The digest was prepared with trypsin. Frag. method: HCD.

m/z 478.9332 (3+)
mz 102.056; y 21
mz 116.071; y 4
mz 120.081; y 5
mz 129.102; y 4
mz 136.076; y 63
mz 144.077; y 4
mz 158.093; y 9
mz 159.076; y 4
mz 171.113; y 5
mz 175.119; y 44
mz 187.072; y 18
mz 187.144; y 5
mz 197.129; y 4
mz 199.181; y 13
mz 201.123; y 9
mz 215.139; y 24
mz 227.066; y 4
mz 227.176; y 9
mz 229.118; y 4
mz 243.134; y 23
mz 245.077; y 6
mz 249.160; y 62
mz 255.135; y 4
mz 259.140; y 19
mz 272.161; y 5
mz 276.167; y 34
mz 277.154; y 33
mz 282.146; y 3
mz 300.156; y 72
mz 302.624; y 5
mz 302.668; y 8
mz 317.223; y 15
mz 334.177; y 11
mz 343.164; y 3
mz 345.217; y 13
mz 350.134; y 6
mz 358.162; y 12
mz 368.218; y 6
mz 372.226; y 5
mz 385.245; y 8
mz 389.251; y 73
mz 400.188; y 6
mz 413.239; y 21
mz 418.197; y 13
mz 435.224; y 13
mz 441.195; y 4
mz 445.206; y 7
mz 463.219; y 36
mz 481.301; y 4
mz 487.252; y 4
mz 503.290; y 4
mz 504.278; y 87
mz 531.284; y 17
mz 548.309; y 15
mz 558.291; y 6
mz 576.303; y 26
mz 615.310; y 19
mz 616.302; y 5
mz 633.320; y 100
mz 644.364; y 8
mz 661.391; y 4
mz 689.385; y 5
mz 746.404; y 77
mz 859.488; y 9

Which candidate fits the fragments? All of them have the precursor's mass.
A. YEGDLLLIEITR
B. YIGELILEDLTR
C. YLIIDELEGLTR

It's B: YIGELILEDLTR. Number of matched b and y ions: 4 for A, 12 for B and 4 for C.

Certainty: confident, 99%
Assigned peaks:
* 102.056 = immonium E
* 136.076 = immonium Y
* 158.093 = y1-17
* 159.076 = GE-28 internal
* 171.113 = IG internal
* 175.119 = y1
* 187.072 = GE internal
* 187.144 = LT-28 internal
* 197.129 = LT-18 internal
* 199.181 = LI-28 internal
* 201.123 = DL-28 internal
* 215.139 = LT internal
* 227.066 = ED-18 internal
* 227.176 = LI internal
* 229.118 = DL internal
* 243.134 = EL internal
* 245.077 = ED internal
* 249.160 = a2
* 276.167 = y2
* 277.154 = b2
* 282.146 = IGE-18 internal
* 300.156 = IGE internal
* 334.177 = b3
* 358.162 = LED internal
* 372.226 = y3-17
* 389.251 = y3
* 413.239 = IGEL internal
* 435.224 = a4
* 445.206 = b4-18
* 463.219 = b4
* 487.252 = y4-17
* 504.278 = y4
* 548.309 = a5
* 558.291 = b5-18
* 576.303 = b5
* 615.310 = y5-18
* 633.320 = y5
* 661.391 = a6
* 689.385 = b6
* 746.404 = y6
* 859.488 = y7